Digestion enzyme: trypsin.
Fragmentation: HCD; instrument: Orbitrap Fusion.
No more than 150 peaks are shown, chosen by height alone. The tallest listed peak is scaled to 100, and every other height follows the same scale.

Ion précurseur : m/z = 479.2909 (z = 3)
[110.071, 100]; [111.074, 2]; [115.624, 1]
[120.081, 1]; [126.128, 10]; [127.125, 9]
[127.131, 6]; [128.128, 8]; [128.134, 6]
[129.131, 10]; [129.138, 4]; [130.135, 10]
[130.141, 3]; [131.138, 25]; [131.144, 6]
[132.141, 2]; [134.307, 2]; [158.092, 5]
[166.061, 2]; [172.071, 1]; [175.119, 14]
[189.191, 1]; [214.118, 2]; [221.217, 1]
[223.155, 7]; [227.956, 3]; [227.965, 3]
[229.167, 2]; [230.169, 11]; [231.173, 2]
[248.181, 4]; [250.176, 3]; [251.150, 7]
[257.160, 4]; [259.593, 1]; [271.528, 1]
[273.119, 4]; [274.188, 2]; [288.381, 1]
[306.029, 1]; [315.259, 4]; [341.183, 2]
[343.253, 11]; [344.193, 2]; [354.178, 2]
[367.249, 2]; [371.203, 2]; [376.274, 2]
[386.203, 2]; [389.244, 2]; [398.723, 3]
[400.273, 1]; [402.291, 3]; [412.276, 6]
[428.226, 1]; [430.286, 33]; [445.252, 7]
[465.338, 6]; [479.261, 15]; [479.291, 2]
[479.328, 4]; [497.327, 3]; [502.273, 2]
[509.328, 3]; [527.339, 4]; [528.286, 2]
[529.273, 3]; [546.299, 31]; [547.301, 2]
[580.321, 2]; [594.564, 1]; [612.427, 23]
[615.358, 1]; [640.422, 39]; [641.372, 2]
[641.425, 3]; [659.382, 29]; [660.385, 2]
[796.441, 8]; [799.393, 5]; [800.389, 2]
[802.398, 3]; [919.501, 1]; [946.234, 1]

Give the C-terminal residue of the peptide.
Arginine (R)

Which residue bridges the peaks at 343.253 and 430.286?
The peaks are 87.033 apart, matching serine (S) with residue mass 87.032.

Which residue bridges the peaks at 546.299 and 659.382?
The spacing of 113.083 matches leucine or isoleucine (L/I), whose residue mass is 113.084.

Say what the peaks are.
110.07  imm. H
111.07  imm. H 13C
126.13  tag reporter
127.13  tag reporter
127.13  tag reporter
128.13  tag reporter
128.13  tag reporter
129.13  tag reporter
129.14  tag reporter
130.14  tag reporter
130.14  tag reporter
131.14  tag reporter
131.14  tag reporter
132.14  tag reporter 13C
158.09  y1-NH3
172.07  int(GN)
175.12  y1
214.12  int(NV)
223.16  int(LH-CO)
230.17  whole tag
231.17  whole tag 13C
251.15  int(LH)
257.16  y2-NH3
273.12  int(TGN)
274.19  y2
315.26  a1
343.25  b1
371.20  y3-NH3
386.20  int(LTGN)
389.24  b5^2+
398.72  y7^2+
402.29  a2
412.28  b2-H2O
428.23  y4-NH3
430.29  b2
445.25  y4
479.29  parent^3+
509.33  b3-H2O
527.34  b3
528.29  y5-H2O
529.27  y5-NH3
546.30  y5
547.30  y5 13C
612.43  a4
640.42  b4
641.37  y6-H2O
641.43  b4 13C
659.38  y6
660.39  y6 13C
796.44  y7

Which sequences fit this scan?
(tmt)-LSPLHLTGNVR [confident, 99%]